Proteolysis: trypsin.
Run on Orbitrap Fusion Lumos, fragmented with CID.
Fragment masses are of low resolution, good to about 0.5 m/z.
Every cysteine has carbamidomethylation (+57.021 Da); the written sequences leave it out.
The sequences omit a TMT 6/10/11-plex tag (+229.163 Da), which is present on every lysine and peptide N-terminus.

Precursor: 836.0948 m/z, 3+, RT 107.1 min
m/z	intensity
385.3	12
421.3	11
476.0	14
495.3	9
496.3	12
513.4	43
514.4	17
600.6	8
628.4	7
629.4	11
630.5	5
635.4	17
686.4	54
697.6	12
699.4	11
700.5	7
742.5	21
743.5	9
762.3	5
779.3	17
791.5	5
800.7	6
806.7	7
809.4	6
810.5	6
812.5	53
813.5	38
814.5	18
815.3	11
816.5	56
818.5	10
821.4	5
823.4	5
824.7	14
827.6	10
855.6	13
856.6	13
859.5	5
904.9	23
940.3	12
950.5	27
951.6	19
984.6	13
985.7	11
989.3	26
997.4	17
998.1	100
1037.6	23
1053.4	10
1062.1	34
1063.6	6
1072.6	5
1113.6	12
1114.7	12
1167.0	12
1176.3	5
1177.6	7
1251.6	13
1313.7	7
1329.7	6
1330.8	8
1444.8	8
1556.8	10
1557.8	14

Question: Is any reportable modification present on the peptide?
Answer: No modification to report.

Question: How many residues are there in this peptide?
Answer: Number of residues: 20.

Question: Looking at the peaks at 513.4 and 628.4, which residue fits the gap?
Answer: gap=115.0; residue=aspartate (D); residue mass=115.0

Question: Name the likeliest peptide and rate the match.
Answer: VGENILEESENLHNADQPLR
Estimated confidence: 99%
Could also be: none found

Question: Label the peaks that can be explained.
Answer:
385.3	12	y3
421.3	11	none
476.0	14	y8²⁺
495.3	9	y4-H2O
496.3	12	y4-NH3
513.4	43	y4
514.4	17	y4+i
600.6	8	none
628.4	7	y5
629.4	11	b4
630.5	5	b4+i
635.4	17	none
686.4	54	none
697.6	12	y12²⁺
699.4	11	y6
700.5	7	none
742.5	21	b5
743.5	9	b5+i
762.3	5	none
779.3	17	b12²⁺
791.5	5	none
800.7	6	none
806.7	7	none
809.4	6	none
810.5	6	none
812.5	53	none
813.5	38	y7
814.5	18	y7+i
815.3	11	none
816.5	56	none
818.5	10	none
821.4	5	none
823.4	5	none
824.7	14	none
827.6	10	a6
855.6	13	b6
856.6	13	none
859.5	5	none
904.9	23	b14²⁺
940.3	12	b15²⁺
950.5	27	y8
951.6	19	y8+i
984.6	13	b7
985.7	11	none
989.3	26	none
997.4	17	b16²⁺
998.1	100	none
1037.6	23	none
1053.4	10	none
1062.1	34	none
1063.6	6	y9
1072.6	5	none
1113.6	12	b8
1114.7	12	none
1167.0	12	b19²⁺
1176.3	5	none
1177.6	7	y10
1251.6	13	none
1313.7	7	none
1329.7	6	b10
1330.8	8	none
1444.8	8	none
1556.8	10	b12
1557.8	14	none